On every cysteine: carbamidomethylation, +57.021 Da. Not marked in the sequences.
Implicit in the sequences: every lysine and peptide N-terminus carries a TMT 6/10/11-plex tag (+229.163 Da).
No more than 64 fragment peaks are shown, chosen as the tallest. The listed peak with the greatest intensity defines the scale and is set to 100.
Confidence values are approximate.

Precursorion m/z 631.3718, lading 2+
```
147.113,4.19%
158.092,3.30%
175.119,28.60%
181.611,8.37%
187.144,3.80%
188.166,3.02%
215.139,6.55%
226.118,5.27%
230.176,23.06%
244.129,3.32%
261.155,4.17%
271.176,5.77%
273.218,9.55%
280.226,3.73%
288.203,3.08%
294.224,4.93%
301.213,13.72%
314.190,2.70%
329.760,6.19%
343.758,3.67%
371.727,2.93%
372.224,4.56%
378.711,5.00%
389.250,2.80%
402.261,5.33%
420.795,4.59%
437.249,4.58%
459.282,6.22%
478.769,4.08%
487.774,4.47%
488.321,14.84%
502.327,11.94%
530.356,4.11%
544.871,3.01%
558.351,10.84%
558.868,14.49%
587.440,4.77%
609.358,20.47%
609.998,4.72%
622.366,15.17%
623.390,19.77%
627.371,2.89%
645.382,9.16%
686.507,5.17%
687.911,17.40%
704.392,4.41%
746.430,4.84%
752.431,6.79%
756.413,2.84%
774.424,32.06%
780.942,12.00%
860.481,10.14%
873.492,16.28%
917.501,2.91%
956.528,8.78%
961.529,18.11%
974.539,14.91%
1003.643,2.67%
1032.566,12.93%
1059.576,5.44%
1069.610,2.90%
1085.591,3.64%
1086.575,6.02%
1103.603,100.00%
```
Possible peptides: {"ATGVSEVTIR": "secure, 99%"}
Mods: only the fixed ones | Calculated mass: 1260.7241 Da | Mass error: +4.0 ppm | Matched intensity: 41% | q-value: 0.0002 | Protein: Uncharacterized HTH-type transcriptional regulator YciT (yciT, P76034) | Position in protein: 26-35 | Order not fixed by the main ion series: none
Peak annotations: 158.09 [y1-NH3], 175.12 [y1], 226.12 [internal-GVS-H2O], 244.13 [internal-GVS], 271.18 [y2-NH3], 288.20 [y2], 301.21 [b1], 372.22 [y3-NH3], 389.25 [y3], 402.26 [b2], 459.28 [b3], 488.32 [y4], 530.36 [a4], 558.35 [b4], 622.37 [precursor-H2O^2+], 627.37 [b5-H2O], 645.38 [b5], 704.39 [y6], 746.43 [a6], 756.41 [b6-H2O], 774.42 [b6], 860.48 [y8], 873.49 [b7], 956.53 [b8-H2O], 961.53 [y9], 974.54 [b8], 1069.61 [b9-H2O]

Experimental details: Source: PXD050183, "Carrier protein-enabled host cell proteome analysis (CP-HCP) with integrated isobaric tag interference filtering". The sample comes from Escherichia coli. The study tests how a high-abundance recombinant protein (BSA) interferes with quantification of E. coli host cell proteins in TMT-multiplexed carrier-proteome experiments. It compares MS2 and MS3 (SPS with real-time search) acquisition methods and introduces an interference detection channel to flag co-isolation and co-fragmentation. Sample conditions: strain: DH5-alpha; material: cell lysate digest; medium: LB broth. Proteolysis was carried out with trypsin. Acquisition details: instrument Orbitrap Fusion, fragmentation HCD.